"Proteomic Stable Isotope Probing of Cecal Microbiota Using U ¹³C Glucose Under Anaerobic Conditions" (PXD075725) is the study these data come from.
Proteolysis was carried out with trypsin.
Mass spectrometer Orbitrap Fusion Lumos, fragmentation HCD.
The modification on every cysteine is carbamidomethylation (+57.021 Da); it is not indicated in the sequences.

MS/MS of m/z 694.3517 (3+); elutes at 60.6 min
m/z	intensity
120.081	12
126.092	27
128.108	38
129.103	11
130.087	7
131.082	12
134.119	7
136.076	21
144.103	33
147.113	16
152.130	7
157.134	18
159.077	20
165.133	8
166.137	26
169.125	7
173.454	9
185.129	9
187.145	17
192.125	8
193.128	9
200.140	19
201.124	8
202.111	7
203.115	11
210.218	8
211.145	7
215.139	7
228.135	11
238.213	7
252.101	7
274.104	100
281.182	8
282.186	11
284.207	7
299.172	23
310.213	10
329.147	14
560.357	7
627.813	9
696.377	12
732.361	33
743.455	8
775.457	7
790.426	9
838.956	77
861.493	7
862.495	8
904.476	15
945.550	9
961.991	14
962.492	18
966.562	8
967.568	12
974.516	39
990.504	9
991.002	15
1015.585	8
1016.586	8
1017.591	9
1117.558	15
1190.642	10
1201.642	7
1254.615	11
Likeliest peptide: TGDMPLVLHGGTGIPEDMIK
Assignment confidence: high
Modified residues: none
Molecular formula: C90H149N23O29S2
Calculated monoisotopic mass: 2080.0333 Da
Precursor mass error: -0.0 ppm
Bond coverage: 9 of 19
Measured neutral mass: 2080.033 Da
Order not fixed by the main ion series: L6-L8, G10-I14, P15-I19
Assigned peaks: y1-H2O (129.103), y1-NH3 (130.087), a2 (131.082), y1 (147.113), b2 (159.077), b3 (274.104), int. PLV (310.213), int. PLVLH (560.357), y12^2+ (627.813), y6 (732.361), y15^2+ (790.426), y16^2+ (838.956), y17^2+ (904.476), y18^2+ (961.991), y18^2+ isotope (962.492), y19^2+ (990.504), y19^2+ isotope (991.002), y11 (1117.558), y12 (1254.615)